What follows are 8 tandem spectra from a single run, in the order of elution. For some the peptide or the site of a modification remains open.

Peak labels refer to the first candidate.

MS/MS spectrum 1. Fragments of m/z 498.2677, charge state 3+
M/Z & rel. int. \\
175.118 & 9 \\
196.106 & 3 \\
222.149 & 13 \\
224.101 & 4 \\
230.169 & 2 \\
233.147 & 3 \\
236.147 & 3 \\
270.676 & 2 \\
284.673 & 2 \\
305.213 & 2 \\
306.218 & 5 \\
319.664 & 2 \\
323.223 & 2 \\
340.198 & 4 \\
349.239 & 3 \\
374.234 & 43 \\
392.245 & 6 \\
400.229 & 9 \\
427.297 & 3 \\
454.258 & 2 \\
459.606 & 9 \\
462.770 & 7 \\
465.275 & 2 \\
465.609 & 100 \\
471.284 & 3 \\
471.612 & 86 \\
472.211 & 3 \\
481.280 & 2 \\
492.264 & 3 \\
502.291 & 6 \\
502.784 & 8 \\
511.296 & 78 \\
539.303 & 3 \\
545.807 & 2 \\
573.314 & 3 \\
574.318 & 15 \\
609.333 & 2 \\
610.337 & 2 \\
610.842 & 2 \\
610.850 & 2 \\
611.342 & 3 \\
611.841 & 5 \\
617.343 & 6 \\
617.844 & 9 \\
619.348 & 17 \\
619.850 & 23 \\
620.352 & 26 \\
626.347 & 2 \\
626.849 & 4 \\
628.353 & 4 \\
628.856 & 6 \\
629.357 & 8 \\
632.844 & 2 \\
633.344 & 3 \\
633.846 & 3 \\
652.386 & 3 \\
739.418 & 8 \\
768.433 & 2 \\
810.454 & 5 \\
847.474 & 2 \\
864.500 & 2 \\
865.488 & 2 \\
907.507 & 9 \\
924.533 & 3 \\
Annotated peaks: 175.118 y1, 305.213 cleaved tag, 400.229 y3, 454.258 y8-NH3++, 462.770 y8++, 465.609 p-H3PO4+++, 471.284 b2-H3PO4, 472.211 b1, 492.264 p-H2O+++, 502.291 y9-H2O++, 502.784 y9-NH3++, 511.296 y9++, 539.303 y4-NH3, 610.850 b9-H3PO4++, 652.386 y5-NH3, 739.418 y6-NH3, 810.454 y7-NH3, 907.507 y8-NH3, 924.533 y8
Peptide: [TMTpro]-S[Phospho]PPASLRPQR (confidence 0.60); alternatively none of these (confidence 0.40)

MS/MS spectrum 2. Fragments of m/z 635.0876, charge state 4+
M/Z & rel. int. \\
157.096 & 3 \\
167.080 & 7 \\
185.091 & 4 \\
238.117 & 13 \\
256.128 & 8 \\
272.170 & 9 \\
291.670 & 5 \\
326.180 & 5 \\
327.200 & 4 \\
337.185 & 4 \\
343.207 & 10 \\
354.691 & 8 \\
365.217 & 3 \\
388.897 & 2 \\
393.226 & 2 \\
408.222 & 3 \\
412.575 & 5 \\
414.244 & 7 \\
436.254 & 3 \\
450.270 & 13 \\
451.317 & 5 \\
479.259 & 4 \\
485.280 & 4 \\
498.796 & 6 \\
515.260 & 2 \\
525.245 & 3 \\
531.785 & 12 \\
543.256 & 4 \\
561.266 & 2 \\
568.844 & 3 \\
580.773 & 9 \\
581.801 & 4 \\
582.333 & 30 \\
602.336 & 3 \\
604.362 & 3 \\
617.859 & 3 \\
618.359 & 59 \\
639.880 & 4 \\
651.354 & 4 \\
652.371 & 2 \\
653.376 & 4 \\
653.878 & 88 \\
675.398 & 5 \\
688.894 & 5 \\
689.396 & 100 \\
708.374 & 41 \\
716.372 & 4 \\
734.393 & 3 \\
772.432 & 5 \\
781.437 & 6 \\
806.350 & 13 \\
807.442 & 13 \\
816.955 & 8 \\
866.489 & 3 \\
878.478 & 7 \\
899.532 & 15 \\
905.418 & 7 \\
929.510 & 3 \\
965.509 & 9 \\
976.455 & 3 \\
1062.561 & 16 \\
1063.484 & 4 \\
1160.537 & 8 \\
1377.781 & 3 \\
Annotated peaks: 157.096 int(VG), 167.080 int(PS-H2O), 185.091 int(PS), 238.117 int(APS-H2O), 256.128 int(APS), 272.170 y2, 291.670 y6++, 326.180 y3-NH3, 337.185 int(PPAA), 343.207 y3, 354.691 y8-H3PO4++, 408.222 int(PPAAA), 414.244 y4, 450.270 b6++, 479.259 int(PPAAAA), 485.280 y5, 498.796 b7++, 531.785 y12-H3PO4++, 580.773 y12++, 582.333 y6, 618.359 b10++, 651.354 y7-H3PO4, 653.878 b11++, 689.396 b12++, 708.374 y8-H3PO4, 772.432 b14-H2O++, 781.437 b14++, 806.350 y8, 807.442 y9-H3PO4, 816.955 b15++, 866.489 b16++, 878.478 y10-H3PO4, 899.532 b6, 905.418 y9, 929.510 b18-H3PO4++, 965.509 y11-H3PO4, 976.455 y10, 1063.484 y11, 1160.537 y12, 1377.781 b12
Peptide: [TMTpro]-RAPAAQPPAAAAPSAVGS[Phospho]PAAAPR (confidence 0.99)
Monoisotopic mass: 2536.3236 Da; Mass error: -0.9 ppm; Intensity explained: 86%

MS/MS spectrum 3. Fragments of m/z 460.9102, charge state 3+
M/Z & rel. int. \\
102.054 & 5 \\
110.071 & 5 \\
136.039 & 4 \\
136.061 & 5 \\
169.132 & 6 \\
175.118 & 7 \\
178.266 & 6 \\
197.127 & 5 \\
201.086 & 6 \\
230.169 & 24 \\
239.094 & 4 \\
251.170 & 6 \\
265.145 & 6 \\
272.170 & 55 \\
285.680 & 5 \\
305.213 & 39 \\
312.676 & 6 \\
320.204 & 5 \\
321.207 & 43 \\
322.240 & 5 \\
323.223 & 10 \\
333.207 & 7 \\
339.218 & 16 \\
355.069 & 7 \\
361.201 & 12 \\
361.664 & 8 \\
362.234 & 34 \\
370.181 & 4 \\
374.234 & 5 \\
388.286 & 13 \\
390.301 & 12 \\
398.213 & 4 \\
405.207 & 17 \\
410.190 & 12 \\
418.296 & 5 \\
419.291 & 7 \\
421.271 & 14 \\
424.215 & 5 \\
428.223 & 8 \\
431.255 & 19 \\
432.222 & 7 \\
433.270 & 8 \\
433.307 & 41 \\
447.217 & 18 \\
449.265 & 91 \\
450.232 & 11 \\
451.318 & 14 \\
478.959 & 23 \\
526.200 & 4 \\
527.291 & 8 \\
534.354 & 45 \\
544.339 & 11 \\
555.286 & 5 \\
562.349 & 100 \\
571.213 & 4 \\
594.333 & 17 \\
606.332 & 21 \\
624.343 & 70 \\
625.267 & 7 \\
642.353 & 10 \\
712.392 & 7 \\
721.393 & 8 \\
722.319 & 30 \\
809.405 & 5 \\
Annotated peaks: 169.132 int(PV-CO), 175.118 y1, 197.127 int(PV), 272.170 y2, 305.213 cleaved tag, 312.676 y6-H3PO4++, 361.201 y7-H3PO4++, 361.664 y6++, 362.234 b1, 410.190 y7++, 421.271 a2, 428.223 y4-H3PO4, 431.255 b2-H2O, 449.265 b2, 526.200 y4, 527.291 y5-H3PO4, 534.354 a3, 544.339 b3-H2O, 562.349 b3, 624.343 y6-H3PO4, 625.267 y5, 721.393 y7-H3PO4, 722.319 y6
Peptide: [TMTpro]-GSLPPVSS[Phospho]PR (confidence 0.90); alternatively [TMTpro]-GSLPPVS[Phospho]SPR (confidence 0.10)
Positional isomers that this scan does not fully resolve.
Monoisotopic mass: 1379.7135 Da; Mass error: -3.4 ppm; Intensity explained: 58%

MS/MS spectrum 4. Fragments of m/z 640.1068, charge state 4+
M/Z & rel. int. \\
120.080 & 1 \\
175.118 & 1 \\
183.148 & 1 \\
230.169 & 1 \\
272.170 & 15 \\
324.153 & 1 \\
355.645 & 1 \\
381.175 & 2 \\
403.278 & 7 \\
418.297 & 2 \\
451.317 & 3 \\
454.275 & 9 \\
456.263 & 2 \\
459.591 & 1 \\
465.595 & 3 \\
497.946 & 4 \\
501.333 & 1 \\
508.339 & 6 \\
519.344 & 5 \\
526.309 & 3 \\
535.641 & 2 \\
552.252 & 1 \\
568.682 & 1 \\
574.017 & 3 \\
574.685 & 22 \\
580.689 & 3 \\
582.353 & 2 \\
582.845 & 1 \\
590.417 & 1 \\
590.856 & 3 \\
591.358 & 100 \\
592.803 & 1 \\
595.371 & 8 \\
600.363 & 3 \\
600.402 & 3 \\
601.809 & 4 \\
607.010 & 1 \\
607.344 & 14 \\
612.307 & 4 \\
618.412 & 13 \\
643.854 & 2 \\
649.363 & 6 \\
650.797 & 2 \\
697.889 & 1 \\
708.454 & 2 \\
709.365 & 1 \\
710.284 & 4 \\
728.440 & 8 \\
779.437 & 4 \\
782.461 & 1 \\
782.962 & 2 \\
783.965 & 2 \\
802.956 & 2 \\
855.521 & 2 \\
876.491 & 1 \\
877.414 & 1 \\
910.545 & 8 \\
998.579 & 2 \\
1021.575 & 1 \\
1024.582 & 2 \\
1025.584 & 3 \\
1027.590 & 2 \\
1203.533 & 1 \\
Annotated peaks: 120.080 immonium F, 451.317 y1, 508.339 y2, 595.371 y3, 649.363 b7-H3PO4++, 697.889 b8-H3PO4++, 708.454 y4, 709.365 b4, 802.956 b10-H3PO4++, 855.521 y5, 876.491 b11-H3PO4++
Peptide: [TMTpro]-ESTSSK[TMTpro]S[Phospho]PPIFLSGK[TMTpro] (confidence 0.70); alternatively [TMTpro]-ESTSS[Phospho]K[TMTpro]SPPIFLSGK[TMTpro] (confidence 0.15); alternatively none of these (confidence 0.15)
Positional isomers that this scan does not fully resolve.

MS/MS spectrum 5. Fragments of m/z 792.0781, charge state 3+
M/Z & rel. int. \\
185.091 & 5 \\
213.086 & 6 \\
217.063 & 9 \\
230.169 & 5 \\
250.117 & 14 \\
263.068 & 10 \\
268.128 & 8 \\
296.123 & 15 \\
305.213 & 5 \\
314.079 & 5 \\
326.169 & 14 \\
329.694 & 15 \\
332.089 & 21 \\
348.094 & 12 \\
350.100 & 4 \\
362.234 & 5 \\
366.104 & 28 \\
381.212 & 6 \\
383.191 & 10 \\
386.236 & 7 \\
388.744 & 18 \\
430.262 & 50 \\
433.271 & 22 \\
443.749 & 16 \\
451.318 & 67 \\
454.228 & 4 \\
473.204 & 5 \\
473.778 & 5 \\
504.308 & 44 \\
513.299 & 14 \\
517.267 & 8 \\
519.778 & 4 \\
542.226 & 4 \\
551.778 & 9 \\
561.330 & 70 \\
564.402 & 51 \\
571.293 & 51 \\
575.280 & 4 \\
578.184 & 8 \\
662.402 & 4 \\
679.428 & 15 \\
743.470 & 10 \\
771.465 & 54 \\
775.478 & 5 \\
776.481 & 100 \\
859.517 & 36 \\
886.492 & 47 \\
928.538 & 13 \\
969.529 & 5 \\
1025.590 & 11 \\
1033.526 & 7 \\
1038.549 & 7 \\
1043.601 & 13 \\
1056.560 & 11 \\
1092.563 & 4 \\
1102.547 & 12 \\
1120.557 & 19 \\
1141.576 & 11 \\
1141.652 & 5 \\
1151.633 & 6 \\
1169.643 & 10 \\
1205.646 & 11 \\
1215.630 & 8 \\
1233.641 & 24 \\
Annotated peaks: 185.091 int(PS), 213.086 int(PD), 263.068 int(DM[Oxidation]), 305.213 cleaved tag, 326.169 int(PLD), 332.089 int(DM[Oxidation]S-H2O), 348.094 int(PST[Phospho]-H2O), 350.100 int(DM[Oxidation]S), 362.234 b1, 366.104 int(PST[Phospho]), 383.191 int(GPLD), 388.744 y4++, 430.262 y5-H3PO4++, 433.271 b2, 451.318 y1, 473.204 int(PLDM[Oxidation]), 473.778 y6-H3PO4++, 504.308 b3, 561.330 b4, 564.402 y2, 571.293 y7++, 578.184 int(PST[Phospho]PD), 662.402 y3-NH3, 679.428 y3, 743.470 a6, 771.465 b6, 776.481 y4, 859.517 y5-H3PO4, 886.492 b7, 969.529 b8-CH4SO, 1033.526 b8, 1043.601 y7-H3PO4, 1056.560 b9-CH4SO, 1092.563 a9, 1102.547 b9-H2O, 1120.557 b9, 1141.576 y7, 1169.643 b10-CH4SO, 1205.646 a10, 1215.630 b10-H2O, 1233.641 b10
Peptide: [TMTpro]-GAAGPLDM[Oxidation]SLPST[Phospho]PDIK[TMTpro] (confidence 0.95)
Monoisotopic mass: 2373.2148 Da; Mass error: -1.0 ppm; Intensity explained: 83%

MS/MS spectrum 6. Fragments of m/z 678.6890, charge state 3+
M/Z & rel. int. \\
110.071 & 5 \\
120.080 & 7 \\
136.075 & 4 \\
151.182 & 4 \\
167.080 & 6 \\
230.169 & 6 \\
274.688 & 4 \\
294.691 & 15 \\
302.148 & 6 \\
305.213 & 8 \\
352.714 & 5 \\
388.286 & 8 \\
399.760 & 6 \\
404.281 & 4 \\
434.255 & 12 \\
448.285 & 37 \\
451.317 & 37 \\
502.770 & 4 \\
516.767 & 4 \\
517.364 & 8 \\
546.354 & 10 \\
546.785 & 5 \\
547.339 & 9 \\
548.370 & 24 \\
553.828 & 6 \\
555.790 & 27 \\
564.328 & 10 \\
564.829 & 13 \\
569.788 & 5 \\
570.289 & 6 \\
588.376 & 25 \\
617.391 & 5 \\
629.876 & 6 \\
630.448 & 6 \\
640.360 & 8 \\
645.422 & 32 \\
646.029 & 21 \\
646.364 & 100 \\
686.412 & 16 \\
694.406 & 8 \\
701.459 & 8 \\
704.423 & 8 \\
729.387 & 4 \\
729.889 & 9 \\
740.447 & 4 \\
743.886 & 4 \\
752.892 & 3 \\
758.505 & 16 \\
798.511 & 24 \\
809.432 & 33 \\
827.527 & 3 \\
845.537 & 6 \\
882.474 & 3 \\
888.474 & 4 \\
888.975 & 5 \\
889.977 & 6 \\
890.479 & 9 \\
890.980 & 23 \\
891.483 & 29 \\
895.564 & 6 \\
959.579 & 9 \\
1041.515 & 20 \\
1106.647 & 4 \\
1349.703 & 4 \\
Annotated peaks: 110.071 immonium H, 120.080 immonium F, 136.075 immonium Y, 294.691 y2++, 305.213 cleaved tag, 399.760 y4++, 434.255 b1, 448.285 y5++, 451.317 y1, 547.339 b2, 564.328 y7-H3PO4++, 564.829 y7-H3PO4++ isotope, 588.376 y2, 646.029 p-H3PO4+++, 694.406 b3, 701.459 y3, 798.511 y4, 809.432 b4, 895.564 y5, 1041.515 b6-H3PO4
Peptide: [TMTpro]-ELFDYS[Phospho]PPLHK[TMTpro] (confidence 0.99)
Monoisotopic mass: 2033.0520 Da; Mass error: -3.4 ppm; Intensity explained: 40%

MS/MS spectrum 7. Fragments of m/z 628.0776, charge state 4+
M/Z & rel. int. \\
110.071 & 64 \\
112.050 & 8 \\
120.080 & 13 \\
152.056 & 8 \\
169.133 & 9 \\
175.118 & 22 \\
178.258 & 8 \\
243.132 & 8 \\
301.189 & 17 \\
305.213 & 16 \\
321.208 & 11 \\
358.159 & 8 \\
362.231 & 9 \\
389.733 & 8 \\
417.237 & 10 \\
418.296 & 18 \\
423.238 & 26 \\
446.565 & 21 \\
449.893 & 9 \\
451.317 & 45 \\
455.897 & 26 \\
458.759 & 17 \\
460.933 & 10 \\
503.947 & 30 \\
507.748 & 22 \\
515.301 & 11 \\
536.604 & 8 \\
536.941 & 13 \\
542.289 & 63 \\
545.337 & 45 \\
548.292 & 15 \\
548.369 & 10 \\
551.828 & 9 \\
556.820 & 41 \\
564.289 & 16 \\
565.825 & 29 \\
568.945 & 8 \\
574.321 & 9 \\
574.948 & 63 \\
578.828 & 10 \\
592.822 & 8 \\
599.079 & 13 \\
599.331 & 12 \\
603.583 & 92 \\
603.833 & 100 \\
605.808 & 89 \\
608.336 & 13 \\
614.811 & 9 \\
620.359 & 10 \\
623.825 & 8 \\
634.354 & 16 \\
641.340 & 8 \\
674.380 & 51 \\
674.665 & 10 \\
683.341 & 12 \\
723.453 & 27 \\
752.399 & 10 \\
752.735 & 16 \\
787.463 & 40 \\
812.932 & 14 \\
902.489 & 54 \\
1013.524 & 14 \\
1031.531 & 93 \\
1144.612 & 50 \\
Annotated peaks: 110.071 immonium H, 175.118 y1, 243.132 int(LE), 301.189 b3-H3PO4++, 305.213 cleaved tag, 358.159 int(LED), 455.897 b9+++, 458.759 b6-H3PO4++, 507.748 b6++, 515.301 b7-H3PO4++, 536.604 b11+++, 536.941 b11+++ isotope, 545.337 y5, 564.289 b7++, 565.825 b8-H3PO4++, 574.948 b12+++, 603.583 p-H3PO4++++, 603.833 p-H3PO4++++ isotope, 605.808 b8-H2O++, 614.811 b8++, 623.825 p-NH3++++, 634.354 b9-H3PO4++, 641.340 y11++, 674.380 y6, 674.665 b15+++, 683.341 b9++, 787.463 y7, 812.932 b12-H3PO4++, 902.489 y8, 1013.524 y9-H2O, 1031.531 y9, 1144.612 y10
Peptide: [TMTpro]-RAS[Phospho]LSDLTHLEDIEGLTVR (confidence 0.90); alternatively [TMTpro]-RASLS[Phospho]DLTHLEDIEGLTVR (confidence 0.05)
Positional isomers that this scan does not fully resolve.
Monoisotopic mass: 2508.2910 Da; Mass error: -3.9 ppm; Intensity explained: 67%

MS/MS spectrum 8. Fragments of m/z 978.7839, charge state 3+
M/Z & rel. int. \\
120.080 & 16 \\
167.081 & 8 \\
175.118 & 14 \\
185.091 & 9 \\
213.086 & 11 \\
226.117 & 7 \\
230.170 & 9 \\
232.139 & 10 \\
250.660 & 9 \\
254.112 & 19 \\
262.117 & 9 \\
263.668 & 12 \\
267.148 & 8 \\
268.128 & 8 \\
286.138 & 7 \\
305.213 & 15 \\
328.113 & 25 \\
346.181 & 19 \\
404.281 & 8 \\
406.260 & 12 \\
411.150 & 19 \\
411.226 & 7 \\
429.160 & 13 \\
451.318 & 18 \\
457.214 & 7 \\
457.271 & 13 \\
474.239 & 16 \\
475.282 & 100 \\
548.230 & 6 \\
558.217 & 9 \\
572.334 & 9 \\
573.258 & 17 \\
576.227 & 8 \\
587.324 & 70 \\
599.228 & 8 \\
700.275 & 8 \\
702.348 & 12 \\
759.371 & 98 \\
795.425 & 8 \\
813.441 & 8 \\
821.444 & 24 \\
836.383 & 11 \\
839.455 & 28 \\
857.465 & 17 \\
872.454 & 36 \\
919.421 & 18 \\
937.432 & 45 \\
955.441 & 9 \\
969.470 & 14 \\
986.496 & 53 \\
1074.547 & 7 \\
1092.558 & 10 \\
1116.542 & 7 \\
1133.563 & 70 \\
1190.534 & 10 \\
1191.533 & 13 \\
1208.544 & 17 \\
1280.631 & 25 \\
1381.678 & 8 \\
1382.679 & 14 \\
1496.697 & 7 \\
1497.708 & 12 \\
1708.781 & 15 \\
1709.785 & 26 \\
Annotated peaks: 120.080 immonium F, 167.081 int(PS-H2O), 175.118 y1, 185.091 int(PS), 213.086 int(PD), 232.139 y2, 262.117 int(FN), 268.128 int(PST-H2O), 286.138 int(PST), 305.213 cleaved tag, 328.113 int(PDD), 346.181 y3, 406.260 b1, 429.160 int(PDDT), 457.214 y4-NH3, 474.239 y4, 475.282 b2-H3PO4, 572.334 b3-H3PO4, 573.258 b2, 576.227 int(PDDTF), 587.324 y5, 599.228 int(PSSPDD), 702.348 y6, 759.371 y7, 836.383 b5-H2O, 857.465 b6-H3PO4, 872.454 y8, 937.432 b6-H2O, 955.441 b6, 969.470 y9-NH3, 986.496 y9, 1116.542 y10-NH3, 1133.563 y10, 1208.544 b9-H2O, 1280.631 y11, 1381.678 y12, 1382.679 y12 isotope, 1496.697 y13, 1497.708 y13 isotope, 1708.781 y15, 1709.785 y15 isotope
Peptide: [TMTpro]-TS[Phospho]PPSTPSSPDDTFFNLGDLQNGR (confidence 0.98)
Monoisotopic mass: 2933.3405 Da; Mass error: -3.6 ppm; Intensity explained: 77%

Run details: Phosphoproteomics runs (pSer/pThr/pTyr) of TMT-labelled multiplexed samples, acquired in several TMT batches, each fractionated before LC-MS. Sample details: fraction: 1. Digest: trypsin. Fragment ions were generated by HCD.